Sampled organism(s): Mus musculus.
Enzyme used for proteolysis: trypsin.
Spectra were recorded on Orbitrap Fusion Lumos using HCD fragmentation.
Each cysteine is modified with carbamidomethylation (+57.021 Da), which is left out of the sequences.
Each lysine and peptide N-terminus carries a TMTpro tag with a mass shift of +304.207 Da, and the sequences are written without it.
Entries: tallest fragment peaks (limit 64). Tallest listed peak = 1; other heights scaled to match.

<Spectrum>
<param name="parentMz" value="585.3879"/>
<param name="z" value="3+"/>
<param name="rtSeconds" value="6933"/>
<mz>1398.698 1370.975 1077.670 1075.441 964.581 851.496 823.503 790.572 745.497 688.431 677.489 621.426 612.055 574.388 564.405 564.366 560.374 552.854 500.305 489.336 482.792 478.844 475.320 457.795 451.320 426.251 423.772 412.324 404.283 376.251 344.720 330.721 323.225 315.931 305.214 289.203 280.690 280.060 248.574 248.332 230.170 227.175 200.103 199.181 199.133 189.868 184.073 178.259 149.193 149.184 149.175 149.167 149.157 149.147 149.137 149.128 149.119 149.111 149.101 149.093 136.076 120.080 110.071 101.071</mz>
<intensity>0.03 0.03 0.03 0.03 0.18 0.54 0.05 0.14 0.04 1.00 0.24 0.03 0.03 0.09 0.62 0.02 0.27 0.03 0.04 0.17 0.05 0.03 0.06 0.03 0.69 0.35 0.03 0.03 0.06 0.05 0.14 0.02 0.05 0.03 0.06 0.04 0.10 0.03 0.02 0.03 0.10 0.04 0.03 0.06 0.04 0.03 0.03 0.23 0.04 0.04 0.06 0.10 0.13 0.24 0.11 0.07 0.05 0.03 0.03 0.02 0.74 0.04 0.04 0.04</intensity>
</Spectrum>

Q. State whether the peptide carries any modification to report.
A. No, nothing to report.

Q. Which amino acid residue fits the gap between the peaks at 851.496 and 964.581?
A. The peaks are 113.085 apart, matching leucine or isoleucine (L/I) with residue mass 113.084.

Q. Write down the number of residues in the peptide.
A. Peptide length = 10 residues.

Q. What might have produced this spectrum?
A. ALAQYLLLLK
Certainty: 99%
Not ruled out: none in contention

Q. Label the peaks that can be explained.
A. 451.320 [y(1)]; 564.405 [y(2)]; 677.489 [y(3)]; 790.572 [y(4)]; 376.251 [b(1)]; 489.336 [b(2)]; 560.374 [b(3)]; 688.431 [b(4)]; 851.496 [b(5)]; 964.581 [b(6)]; 1077.670 [b(7)]; 823.503 [a(5)]; 199.181 [int(LL-CO)]; 200.103 [int(AQ)]; 227.175 [int(LL)]; 101.071 [Q immonium]; 136.076 [Y immonium]; 305.214 [intact tag]

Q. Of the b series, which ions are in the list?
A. b1, b2, b3, b4, b5, b6 and b7.

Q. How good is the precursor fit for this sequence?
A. From the calculated m/z, 585.3860, an error of +3.2 ppm follows.

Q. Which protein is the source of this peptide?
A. Peroxisomal membrane protein 2 (Pxmp2, P42925), residues 21 to 30.

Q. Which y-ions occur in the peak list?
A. y1, y2, y3 and y4.